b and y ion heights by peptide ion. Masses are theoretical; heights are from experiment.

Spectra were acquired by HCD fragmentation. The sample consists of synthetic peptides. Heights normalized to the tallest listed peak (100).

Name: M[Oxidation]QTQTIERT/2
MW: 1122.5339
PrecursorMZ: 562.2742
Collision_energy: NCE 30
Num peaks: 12
120.066 6 y1
276.101 52 b2
276.167 23 y2
377.149 21 b3
405.209 42 y3
502.745 15 b8^2
505.208 5 b4
518.293 30 y4
619.341 51 y5
747.400 64 y6
848.447 100 y7
976.506 11 y8

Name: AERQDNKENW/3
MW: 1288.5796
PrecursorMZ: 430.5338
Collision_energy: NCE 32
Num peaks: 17
201.087 16 b2
205.097 37 y1
300.640 3 b5^2
319.140 7 y2
357.188 28 b3
357.662 4 b6^2
421.709 4 b7^2
485.247 14 b4
486.231 47 b8^2
543.252 22 b9^2
545.257 7 y8^2
576.278 8 y4
600.274 100 b5
609.779 9 y9^2
714.317 61 b6
842.411 10 b7
971.454 6 b8

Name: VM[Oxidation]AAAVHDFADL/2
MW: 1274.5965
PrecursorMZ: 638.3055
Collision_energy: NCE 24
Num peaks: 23
132.102 17 y1
247.111 82 b2
247.129 20 y2
318.148 33 b3
389.185 16 b4
406.192 8 b8^2
460.222 10 b5
465.234 3 y4
479.735 19 y9^2
515.254 28 y10^2
559.291 6 b6
572.758 100 b11^2
580.261 3 y5
588.771 19 y11^2
696.350 4 b7
717.320 14 y6
811.377 4 b8
816.389 9 y7
887.426 17 y8
958.463 29 y9
1029.500 95 y10
1144.509 12 b11
1176.535 5 y11

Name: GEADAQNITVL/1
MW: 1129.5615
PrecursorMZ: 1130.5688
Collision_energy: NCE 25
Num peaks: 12
187.071 2 b2
258.108 3 b3
332.218 3 y3
373.135 4 b4
444.173 8 b5
559.345 4 y5
572.231 19 b6
686.274 27 b7
687.404 6 y6
799.358 100 b8
900.406 40 b9
999.474 60 b10

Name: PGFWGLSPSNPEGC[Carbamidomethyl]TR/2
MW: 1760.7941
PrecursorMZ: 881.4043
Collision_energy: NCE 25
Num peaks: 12
302.150 11 b3
488.229 22 b4
545.251 22 b5
658.335 33 b6
719.314 33 y6
730.833 11 y13^2
745.367 44 b7
1017.442 100 y9
1043.495 11 b10
1104.474 67 y10
1217.558 11 y11
1274.579 33 y12

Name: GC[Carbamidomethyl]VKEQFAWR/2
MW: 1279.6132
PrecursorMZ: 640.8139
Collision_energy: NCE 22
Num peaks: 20
175.119 25 y1
218.059 61 b2
317.128 49 b3
361.198 22 y2
432.235 25 y3
445.223 11 b4
482.754 65 y7^2
532.288 70 y8^2
553.758 5 b9^2
574.265 30 b5
579.304 25 y4
612.303 15 y9^2
702.324 15 b6
707.362 46 y5
836.405 100 y6
849.392 10 b7
920.429 17 b8
964.500 64 y7
1063.568 32 y8
1106.509 16 b9

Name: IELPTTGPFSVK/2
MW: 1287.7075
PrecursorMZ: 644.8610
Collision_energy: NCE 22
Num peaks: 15
147.113 2 y1
243.134 81 b2
333.213 1 y3
356.218 45 b3
467.256 40 y9^2
523.798 66 y10^2
577.334 2 y5
588.319 1 y11^2
634.356 6 y6
655.366 2 b6
735.404 4 y7
836.451 4 y8
933.504 100 y9
1046.588 21 y10
1175.631 2 y11

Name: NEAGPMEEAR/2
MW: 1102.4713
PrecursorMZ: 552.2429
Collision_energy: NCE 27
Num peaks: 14
175.119 5 y1
244.093 67 b2
246.156 8 y2
315.130 27 b3
366.671 19 y6^2
372.151 9 b4
375.199 5 y3
395.182 8 y7^2
430.700 3 y8^2
504.241 8 y4
635.282 5 y5
732.334 42 y6
789.356 94 y7
860.393 100 y8